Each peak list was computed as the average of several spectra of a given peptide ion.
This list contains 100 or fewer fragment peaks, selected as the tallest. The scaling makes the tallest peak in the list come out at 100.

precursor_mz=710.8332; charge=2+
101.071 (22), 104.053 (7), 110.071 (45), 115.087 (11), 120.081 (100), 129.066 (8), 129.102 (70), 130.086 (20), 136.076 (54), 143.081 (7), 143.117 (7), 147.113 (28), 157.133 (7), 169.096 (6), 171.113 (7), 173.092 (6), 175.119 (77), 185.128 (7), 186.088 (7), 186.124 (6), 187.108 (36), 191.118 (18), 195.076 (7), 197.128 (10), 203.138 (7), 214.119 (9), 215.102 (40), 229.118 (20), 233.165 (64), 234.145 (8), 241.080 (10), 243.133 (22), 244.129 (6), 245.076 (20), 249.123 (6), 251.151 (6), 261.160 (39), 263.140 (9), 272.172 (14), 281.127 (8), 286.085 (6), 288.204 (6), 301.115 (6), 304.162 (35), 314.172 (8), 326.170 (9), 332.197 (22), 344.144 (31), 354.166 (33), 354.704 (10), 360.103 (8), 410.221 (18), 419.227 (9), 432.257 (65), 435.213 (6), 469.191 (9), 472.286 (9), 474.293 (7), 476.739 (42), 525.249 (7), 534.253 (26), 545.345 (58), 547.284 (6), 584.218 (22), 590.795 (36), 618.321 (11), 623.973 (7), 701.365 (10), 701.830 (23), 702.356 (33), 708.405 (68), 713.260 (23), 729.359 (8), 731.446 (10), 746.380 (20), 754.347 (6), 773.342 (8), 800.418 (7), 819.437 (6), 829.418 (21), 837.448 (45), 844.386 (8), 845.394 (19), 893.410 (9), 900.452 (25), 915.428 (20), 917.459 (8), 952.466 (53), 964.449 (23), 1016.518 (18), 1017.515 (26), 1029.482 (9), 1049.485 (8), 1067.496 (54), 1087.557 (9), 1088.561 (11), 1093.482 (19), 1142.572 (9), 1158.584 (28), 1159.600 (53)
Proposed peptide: E[-18.0106]ELDDEYLKER
Assignment confidence: 99%
Chemical formula: C61H93N15O24 | Intensity explained: 41% | Protein match: Phosphoenolpyruvate-protein phosphotransferase (ptsI, P08839) | Location: 116-126 | Taxon: Escherichia coli | Stretches of unproven order: E1-E2
Peak assignments: imm(Y) (136.076), y1 (175.119), b2 (241.080), y2 (304.162), a3 (326.170), internal-LDD (344.144), b3 (354.166), y5(2+) (354.704), internal-DDE (360.103), y6-H2O(2+) (410.221), y6(2+) (419.227), y3 (432.257), b4 (469.191), y7(2+) (476.739), y8-H2O(2+) (525.249), y8(2+) (534.253), y4 (545.345), b5 (584.218), y9(2+) (590.795), precursor-H2O(2+) (701.830), y5 (708.405), b6 (713.260), y6-H2O (819.437), y6 (837.448), y7 (952.466), y8-H2O (1049.485), y8 (1067.496)

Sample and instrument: Species of origin: Escherichia coli. These are HCD spectra.